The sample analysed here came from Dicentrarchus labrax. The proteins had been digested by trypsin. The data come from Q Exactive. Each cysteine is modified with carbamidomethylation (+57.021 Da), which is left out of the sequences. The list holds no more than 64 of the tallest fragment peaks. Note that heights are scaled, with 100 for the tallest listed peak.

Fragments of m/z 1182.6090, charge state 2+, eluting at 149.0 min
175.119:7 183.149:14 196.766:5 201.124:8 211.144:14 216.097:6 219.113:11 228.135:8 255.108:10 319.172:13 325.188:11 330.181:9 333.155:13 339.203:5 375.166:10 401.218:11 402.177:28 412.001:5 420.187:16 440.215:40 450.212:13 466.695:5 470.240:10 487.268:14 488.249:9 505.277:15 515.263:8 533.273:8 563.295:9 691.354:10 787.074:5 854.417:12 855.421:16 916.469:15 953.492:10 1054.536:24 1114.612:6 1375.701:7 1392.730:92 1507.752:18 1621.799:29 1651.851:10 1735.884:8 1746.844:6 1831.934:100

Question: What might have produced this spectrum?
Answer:
- FANSLPINDPLQTVYQLMSGR: almost certain

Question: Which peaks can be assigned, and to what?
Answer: y1 = 175.119; y3 = 319.172; y4 = 450.212; y5 = 563.295; y6 = 691.354; y7 = 854.417; y8 = 953.492; y9 = 1054.536; y12 = 1392.730; y13 = 1507.752; y14 = 1621.799; y16 = 1831.934; y16^2+ = 916.469; b2 = 219.113; b3 = 333.155; b4 = 420.187; b5 = 533.273; y12-NH3 = 1375.701; b4-H2O = 402.177; b5-H2O = 515.263; a5 = 505.277; int. LP-CO = 183.149; int. SL = 201.124; int. LP = 211.144; int. IN = 228.135; int. PIN = 325.188; int. PLQ = 339.203; int. PIND = 440.215

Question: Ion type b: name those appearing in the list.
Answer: b2, b3, b4 and b5.

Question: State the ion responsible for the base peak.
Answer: At m/z 1831.934: y16, corresponding to the last 16 residues (PINDPLQTVYQLMSGR), charge 1+.

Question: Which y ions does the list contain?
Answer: y1, y3, y4, y5, y6, y7, y8, y9, y12, y13, y14 and y16.